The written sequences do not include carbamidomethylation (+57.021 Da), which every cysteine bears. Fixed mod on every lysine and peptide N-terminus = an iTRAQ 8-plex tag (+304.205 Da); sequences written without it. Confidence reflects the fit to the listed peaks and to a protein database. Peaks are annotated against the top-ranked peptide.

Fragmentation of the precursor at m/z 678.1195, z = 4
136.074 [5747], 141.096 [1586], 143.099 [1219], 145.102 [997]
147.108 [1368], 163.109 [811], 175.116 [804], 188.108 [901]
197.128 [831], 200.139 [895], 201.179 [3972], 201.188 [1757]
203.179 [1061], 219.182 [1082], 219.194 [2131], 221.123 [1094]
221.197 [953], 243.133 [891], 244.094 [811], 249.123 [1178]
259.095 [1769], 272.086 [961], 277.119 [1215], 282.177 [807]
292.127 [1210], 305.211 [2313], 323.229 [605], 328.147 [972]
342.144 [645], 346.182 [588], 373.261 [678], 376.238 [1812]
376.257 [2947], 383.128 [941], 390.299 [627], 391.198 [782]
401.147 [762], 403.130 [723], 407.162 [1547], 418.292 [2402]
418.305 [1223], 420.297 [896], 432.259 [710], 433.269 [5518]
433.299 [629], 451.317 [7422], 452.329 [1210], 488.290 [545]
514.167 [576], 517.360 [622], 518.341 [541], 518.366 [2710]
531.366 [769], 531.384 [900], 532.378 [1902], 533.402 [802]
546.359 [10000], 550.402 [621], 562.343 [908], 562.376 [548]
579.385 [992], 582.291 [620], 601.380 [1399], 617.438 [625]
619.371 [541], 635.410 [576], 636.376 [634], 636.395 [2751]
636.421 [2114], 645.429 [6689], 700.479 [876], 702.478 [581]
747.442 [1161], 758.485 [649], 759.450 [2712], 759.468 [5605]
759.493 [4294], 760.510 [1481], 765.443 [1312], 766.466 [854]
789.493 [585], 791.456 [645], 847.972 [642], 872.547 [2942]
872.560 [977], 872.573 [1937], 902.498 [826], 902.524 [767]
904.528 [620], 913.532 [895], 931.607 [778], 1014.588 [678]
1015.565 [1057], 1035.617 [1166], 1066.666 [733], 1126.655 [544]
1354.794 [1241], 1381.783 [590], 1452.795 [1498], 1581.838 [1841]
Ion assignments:
451.317 → y1
579.385 → y2
636.395 → y3
765.443 → y4
1126.655 → y7
376.257 → b1
433.269 → b2
546.359 → b3
645.429 → b4
759.468 → b5
872.547 → b6
1035.617 → b7
562.343 → y2-NH3
619.371 → y3-NH3
747.442 → y4-H2O
518.366 → a3
346.182 → internal MLT
391.198 → internal NLY
136.074 → imm(Y)
305.211 → whole tag
Assignment: AGLVNLYQDSSMLTFEGQK (very high)
Mods: only the fixed ones
Chemical formula: C106[13C]14H193N29[15N]2O37S
Theoretical neutral mass: 2708.4305 Da
Precursor error: +6.8 ppm
Matched intensity: 42%
From protein: histidine kinase (Ahy_A03g010155, A0A445DLE0)
Species: Arachis hypogaea

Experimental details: The sample comes from Arachis hypogaea. Sample details: run type: fraction series; material: shell; extract: high-pH reversed-phase peptide fraction; itraq channels: mixed treatment conditions. Enzymatic digestion was performed using trypsin. MS/MS acquired on TripleTOF 5600.